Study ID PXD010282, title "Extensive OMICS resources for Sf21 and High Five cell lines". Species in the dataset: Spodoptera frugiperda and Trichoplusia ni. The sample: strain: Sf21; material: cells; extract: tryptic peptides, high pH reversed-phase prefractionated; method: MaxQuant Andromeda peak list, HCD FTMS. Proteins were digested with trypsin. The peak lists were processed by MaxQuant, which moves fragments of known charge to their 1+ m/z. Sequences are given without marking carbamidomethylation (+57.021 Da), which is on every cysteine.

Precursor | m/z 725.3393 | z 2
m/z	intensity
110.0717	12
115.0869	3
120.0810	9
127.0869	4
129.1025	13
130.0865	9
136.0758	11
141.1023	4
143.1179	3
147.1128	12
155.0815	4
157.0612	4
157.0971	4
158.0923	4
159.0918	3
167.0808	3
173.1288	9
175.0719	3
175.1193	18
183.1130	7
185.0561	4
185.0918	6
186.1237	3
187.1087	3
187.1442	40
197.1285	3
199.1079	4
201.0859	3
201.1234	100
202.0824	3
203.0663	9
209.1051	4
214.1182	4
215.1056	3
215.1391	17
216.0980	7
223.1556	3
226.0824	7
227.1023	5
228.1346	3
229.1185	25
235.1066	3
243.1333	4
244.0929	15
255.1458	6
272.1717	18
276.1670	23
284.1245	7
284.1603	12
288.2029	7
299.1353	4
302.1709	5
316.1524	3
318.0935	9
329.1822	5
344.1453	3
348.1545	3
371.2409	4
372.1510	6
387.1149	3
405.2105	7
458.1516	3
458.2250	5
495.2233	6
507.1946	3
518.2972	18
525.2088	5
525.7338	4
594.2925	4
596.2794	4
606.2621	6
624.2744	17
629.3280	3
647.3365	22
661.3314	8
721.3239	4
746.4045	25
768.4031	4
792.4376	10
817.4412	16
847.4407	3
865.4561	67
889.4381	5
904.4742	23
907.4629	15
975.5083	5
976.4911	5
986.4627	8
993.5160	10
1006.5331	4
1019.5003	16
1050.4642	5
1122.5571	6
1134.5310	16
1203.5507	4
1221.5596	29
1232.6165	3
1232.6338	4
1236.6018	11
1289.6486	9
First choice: DLSDDSAVELETR
Confidence: very high
Close rivals: none in contention
Precursor mass error: +0.7 ppm; Matched intensity: 38%; Cleavages seen: 11 of 12; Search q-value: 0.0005; Residues the ladder does not order: D1-L2
Identified fragments:
175.12: y1
276.17: y2
405.21: y3
518.30: y4
647.34: y5
746.40: y6
817.44: y7
904.47: y8
1019.50: y9
1134.53: y10
1221.56: y11
229.12: b2
316.15: b3
158.09: y1-NH3
629.33: y5-H2O
1203.55: y11-H2O
201.12: a2
318.09: int(SDD)